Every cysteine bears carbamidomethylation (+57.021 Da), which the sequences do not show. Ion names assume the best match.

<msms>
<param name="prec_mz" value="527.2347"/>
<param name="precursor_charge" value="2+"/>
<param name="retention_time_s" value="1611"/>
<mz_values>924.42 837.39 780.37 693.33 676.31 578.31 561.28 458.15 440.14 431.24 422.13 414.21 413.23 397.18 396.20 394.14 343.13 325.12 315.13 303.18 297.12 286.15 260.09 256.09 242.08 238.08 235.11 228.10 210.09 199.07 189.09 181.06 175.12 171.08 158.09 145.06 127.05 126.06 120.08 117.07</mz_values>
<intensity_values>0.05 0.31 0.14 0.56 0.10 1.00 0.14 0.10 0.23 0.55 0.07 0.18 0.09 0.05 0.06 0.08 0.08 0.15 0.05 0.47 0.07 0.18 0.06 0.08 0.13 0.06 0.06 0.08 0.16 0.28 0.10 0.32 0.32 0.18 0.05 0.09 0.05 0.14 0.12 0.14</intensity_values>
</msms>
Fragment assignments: 175.12: y1, 303.18: y2, 431.24: y3, 578.31: y4, 693.33: y5, 780.37: y6, 837.39: y7, 924.42: y8, 158.09: y1-17, 286.15: y2-17, 413.23: y3-18, 414.21: y3-17, 561.28: y4-17, 676.31: y5-17, 199.07: b2-18, 256.09: b3-18, 343.13: b4-18, 458.15: b5-18, 189.09: a2, 117.07: SG-28 internal, 127.05: SG-18 internal, 145.06: SG internal, 242.08: GSD-18 internal, 260.09: GSD internal, 120.08: imm. F
Candidate sequences:
1) ESGSDFQQR (0.99)
Modified residues: none
Calculated mass: 1052.4523 Da
Mass error: +2.4 ppm
Organism: Homo sapiens
Observed mass: 1052.455 Da
Order not shown by the fragments: none

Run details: Material from Homo sapiens was analysed. The fragments were produced by HCD.